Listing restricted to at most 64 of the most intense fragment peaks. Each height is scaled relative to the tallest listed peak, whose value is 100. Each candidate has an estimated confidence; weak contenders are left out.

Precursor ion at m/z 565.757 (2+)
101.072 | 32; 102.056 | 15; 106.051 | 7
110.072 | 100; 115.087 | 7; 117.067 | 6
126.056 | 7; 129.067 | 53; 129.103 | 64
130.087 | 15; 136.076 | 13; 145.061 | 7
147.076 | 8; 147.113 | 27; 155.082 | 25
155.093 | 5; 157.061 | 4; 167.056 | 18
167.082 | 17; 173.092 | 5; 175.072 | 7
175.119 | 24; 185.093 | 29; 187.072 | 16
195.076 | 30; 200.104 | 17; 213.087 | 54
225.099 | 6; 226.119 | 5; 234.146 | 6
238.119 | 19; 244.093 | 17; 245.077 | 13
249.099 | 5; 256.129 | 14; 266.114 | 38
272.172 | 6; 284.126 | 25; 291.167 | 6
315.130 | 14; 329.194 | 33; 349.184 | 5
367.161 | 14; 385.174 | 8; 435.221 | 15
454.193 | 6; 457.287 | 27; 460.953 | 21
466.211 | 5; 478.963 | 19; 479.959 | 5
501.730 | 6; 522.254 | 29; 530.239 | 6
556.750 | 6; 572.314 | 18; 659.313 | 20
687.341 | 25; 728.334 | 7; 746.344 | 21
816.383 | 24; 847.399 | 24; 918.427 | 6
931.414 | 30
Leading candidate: AGADEDDKGPR
Confidence: 99%
Mods: none
Calculated monoisotopic mass: 1129.5000 Da
Cleavages seen: 10 of 10
Protein match: Bromodomain-containing protein 2 (BRD2, P25440)
Organism: Homo sapiens
Order not fixed by the main ion series: none
Assignments:
| m/z | ion |
|---|---|
| 101.072 | a2 |
| 102.056 | imm(E) |
| 129.067 | b2 |
| 175.119 | y1 |
| 200.104 | b3 |
| 244.093 | int. GAD |
| 272.172 | y2 |
| 315.130 | b4 |
| 329.194 | y3 |
| 457.287 | y4 |
| 466.211 | y8++ |
| 501.730 | y9++ |
| 530.239 | y10++ |
| 556.750 | p-H2O++ |
| 572.314 | y5 |
| 687.341 | y6 |
| 816.383 | y7 |
| 931.414 | y8 |

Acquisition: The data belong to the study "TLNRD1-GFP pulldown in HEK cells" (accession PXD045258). The sample material stems from Homo sapiens. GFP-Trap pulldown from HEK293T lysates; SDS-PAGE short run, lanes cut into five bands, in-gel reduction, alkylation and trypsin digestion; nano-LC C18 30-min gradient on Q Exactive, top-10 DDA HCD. The sample: strain: HEK293T; material: cell lysate; genotype: transient expression of GFP-TLNRD1; treatment: GFP-TLNRD1 bait; medium: DMEM with 10% fetal bovine serum; extract: GFP-Trap pulldown. The proteins were cleaved with trypsin. Instrument used: Orbitrap Fusion Lumos. Fragmentation used: HCD.